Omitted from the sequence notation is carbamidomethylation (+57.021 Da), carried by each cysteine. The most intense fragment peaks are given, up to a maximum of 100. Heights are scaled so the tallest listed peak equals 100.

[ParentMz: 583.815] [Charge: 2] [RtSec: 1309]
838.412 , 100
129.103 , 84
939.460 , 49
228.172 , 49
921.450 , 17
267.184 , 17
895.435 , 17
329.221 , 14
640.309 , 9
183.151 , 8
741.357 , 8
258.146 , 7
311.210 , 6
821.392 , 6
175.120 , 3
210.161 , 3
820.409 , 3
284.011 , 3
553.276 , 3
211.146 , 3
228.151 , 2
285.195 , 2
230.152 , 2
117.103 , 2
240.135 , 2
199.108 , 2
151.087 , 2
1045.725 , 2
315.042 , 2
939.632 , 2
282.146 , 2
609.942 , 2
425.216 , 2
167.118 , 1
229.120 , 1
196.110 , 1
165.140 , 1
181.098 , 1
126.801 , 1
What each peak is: 175.120 -> y1, 425.216 -> y3, 553.276 -> y4, 640.309 -> y5, 741.357 -> y6, 838.412 -> y7, 939.460 -> y8, 228.172 -> b2, 329.221 -> b3, 821.392 -> y7-NH3, 921.450 -> y8-H2O, 210.161 -> b2-H2O, 211.146 -> b2-NH3, 311.210 -> b3-H2O, 181.098 -> int(TP-H2O), 199.108 -> int(TP), 230.152 -> int(KT)
Putative peptide: VKTPTSQSYR [very high, 99%]
Modifications: none; Elemental formula: C50H83N15O17; Backbone bonds with an ion: 7 of 9; Protein match: Zinc finger protein 281 (ZNF281, Q9Y2X9); Protein positions: 886-895; Observed mass: 1165.615 Da; Order not fixed by the main ion series: V1-K2, S8-Y9

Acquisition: Species sampled: Homo sapiens. Digest: trypsin. Peptides were fragmented with HCD.